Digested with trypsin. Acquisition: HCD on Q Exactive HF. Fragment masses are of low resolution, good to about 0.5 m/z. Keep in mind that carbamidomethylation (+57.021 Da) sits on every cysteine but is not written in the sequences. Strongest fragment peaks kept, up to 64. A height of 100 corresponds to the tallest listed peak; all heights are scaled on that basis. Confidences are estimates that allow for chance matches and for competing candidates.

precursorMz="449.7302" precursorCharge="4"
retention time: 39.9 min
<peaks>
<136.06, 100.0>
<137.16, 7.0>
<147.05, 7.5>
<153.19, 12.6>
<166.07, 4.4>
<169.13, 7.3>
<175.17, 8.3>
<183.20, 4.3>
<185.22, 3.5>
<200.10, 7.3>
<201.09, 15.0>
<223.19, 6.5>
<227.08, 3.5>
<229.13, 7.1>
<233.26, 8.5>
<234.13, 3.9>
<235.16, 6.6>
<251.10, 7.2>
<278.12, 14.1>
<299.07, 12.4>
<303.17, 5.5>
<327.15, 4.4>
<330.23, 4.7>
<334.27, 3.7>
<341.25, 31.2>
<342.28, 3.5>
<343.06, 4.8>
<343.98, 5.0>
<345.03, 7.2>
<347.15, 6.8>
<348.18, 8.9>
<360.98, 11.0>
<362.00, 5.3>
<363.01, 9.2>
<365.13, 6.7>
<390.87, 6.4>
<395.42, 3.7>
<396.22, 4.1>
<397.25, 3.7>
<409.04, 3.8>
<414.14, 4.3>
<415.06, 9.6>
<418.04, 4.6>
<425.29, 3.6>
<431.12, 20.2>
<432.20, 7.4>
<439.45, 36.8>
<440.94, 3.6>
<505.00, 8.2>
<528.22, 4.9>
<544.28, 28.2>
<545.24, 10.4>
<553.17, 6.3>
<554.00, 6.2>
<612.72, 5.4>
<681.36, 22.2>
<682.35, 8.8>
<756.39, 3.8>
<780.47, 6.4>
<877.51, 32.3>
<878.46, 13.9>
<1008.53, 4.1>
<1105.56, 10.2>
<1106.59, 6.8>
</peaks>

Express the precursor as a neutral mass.
Neutral mass = 4 × (m/z − 1.00728) = 1794.892 Da.

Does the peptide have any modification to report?
No.

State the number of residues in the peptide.
The peptide is 14 residues long.

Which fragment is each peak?
immonium Y 136.06 | y1 175.17 | a2 299.07 | y2 303.17 | b2 327.15 | y5^2 341.25 | y3-17 414.14 | y10^3 415.06 | y3 431.12 | y3+i 432.20 | y7^2 439.45 | y8^2 505.00 | y4 544.28 | y4+i 545.24 | y5 681.36 | y5+i 682.35 | y6 780.47 | y7 877.51 | y7+i 878.46 | y8 1008.53 | y9 1105.56 | y9+i 1106.59

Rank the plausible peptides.
YYNIHPMPVHLQQR [almost certain, 99%]

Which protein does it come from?
GDH/6PGL endoplasmic bifunctional protein (H6PD, O95479), residues 648 to 661.